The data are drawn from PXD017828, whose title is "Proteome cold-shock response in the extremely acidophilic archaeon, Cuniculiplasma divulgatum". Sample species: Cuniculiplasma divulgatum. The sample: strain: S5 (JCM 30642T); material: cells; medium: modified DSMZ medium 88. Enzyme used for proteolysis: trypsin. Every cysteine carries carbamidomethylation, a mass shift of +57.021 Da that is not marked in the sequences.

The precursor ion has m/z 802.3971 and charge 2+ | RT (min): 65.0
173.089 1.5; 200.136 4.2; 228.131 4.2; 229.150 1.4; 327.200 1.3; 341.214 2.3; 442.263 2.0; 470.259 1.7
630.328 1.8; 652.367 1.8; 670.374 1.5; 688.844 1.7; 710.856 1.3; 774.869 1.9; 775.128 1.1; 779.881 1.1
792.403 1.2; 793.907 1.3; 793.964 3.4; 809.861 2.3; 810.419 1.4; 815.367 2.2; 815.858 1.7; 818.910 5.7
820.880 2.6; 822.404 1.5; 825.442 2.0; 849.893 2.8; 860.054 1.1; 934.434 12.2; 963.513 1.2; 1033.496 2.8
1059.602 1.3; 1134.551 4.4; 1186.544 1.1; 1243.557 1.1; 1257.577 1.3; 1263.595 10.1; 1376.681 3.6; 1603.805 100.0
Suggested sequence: NLLETVGDEDVMLR - good
Mods: none
Chemical formula: C67H114N18O25S
Calculated monoisotopic mass: 1602.7923 Da
Backbone bonds with an ion: 5 of 13
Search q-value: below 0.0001
Fragment assignments: precursor 1603.805 | y8 934.434 | y11 1263.595 | y10 1134.551 | a2 200.136 | b2 228.131 | y12 1376.681 | y9 1033.496 | b3 341.214 | a4 442.263 | b6-18 652.367 | y12^2 688.844 | b4 470.259 | b6 670.374